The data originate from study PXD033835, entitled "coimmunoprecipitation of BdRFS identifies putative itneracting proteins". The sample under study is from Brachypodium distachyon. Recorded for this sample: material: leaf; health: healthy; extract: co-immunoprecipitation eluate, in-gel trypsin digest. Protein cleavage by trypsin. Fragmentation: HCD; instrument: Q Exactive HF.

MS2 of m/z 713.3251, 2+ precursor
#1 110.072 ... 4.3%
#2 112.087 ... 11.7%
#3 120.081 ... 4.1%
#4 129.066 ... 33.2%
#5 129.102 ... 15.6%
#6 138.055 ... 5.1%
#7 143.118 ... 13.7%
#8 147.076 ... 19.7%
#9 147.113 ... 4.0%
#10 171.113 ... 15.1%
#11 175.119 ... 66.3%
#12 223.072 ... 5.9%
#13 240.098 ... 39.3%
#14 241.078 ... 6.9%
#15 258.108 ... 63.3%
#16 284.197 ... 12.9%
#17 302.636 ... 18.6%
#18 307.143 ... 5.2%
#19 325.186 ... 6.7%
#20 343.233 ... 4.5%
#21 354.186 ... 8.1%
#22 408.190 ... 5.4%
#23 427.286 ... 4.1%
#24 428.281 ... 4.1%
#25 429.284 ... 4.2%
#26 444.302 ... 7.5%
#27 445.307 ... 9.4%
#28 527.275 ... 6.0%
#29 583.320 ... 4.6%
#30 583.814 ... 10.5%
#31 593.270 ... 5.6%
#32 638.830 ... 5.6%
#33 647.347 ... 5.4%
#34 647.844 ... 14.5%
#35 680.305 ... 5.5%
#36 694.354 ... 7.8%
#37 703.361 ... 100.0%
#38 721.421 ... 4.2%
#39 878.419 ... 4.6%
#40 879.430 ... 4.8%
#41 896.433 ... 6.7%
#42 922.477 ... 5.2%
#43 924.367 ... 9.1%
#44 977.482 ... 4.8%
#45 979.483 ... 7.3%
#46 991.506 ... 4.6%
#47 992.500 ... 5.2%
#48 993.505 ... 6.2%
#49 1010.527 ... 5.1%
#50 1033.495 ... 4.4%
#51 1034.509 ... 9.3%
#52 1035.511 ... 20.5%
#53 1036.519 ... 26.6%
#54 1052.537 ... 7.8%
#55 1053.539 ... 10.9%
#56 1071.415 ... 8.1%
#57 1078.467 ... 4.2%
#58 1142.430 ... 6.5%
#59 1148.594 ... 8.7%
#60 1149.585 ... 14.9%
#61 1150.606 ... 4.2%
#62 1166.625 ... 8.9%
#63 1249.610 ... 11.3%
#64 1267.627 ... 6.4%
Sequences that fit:
  GILAM(+15.99)DESNATCGK [90%]
Explained intensity: 13% | Taxon: Brachypodium distachyon | Precursor neutral mass: 1424.636 Da
Fragment assignments:
#1 110.072 ... 4.3% none
#2 112.087 ... 11.7% none
#3 120.081 ... 4.1% none
#4 129.066 ... 33.2% none
#5 129.102 ... 15.6% y1-H2O
#6 138.055 ... 5.1% none
#7 143.118 ... 13.7% a2
#8 147.076 ... 19.7% none
#9 147.113 ... 4.0% y1
#10 171.113 ... 15.1% b2
#11 175.119 ... 66.3% none
#12 223.072 ... 5.9% none
#13 240.098 ... 39.3% none
#14 241.078 ... 6.9% none
#15 258.108 ... 63.3% none
#16 284.197 ... 12.9% b3
#17 302.636 ... 18.6% none
#18 307.143 ... 5.2% y3
#19 325.186 ... 6.7% none
#20 343.233 ... 4.5% none
#21 354.186 ... 8.1% none
#22 408.190 ... 5.4% y4
#23 427.286 ... 4.1% none
#24 428.281 ... 4.1% none
#25 429.284 ... 4.2% none
#26 444.302 ... 7.5% none
#27 445.307 ... 9.4% none
#28 527.275 ... 6.0% none
#29 583.320 ... 4.6% none
#30 583.814 ... 10.5% none
#31 593.270 ... 5.6% y6
#32 638.830 ... 5.6% none
#33 647.347 ... 5.4% none
#34 647.844 ... 14.5% none
#35 680.305 ... 5.5% y7
#36 694.354 ... 7.8% none
#37 703.361 ... 100.0% none
#38 721.421 ... 4.2% none
#39 878.419 ... 4.6% none
#40 879.430 ... 4.8% none
#41 896.433 ... 6.7% none
#42 922.477 ... 5.2% none
#43 924.367 ... 9.1% y9
#44 977.482 ... 4.8% none
#45 979.483 ... 7.3% none
#46 991.506 ... 4.6% none
#47 992.500 ... 5.2% none
#48 993.505 ... 6.2% none
#49 1010.527 ... 5.1% none
#50 1033.495 ... 4.4% none
#51 1034.509 ... 9.3% none
#52 1035.511 ... 20.5% none
#53 1036.519 ... 26.6% none
#54 1052.537 ... 7.8% none
#55 1053.539 ... 10.9% none
#56 1071.415 ... 8.1% y10
#57 1078.467 ... 4.2% none
#58 1142.430 ... 6.5% none
#59 1148.594 ... 8.7% none
#60 1149.585 ... 14.9% none
#61 1150.606 ... 4.2% none
#62 1166.625 ... 8.9% none
#63 1249.610 ... 11.3% none
#64 1267.627 ... 6.4% none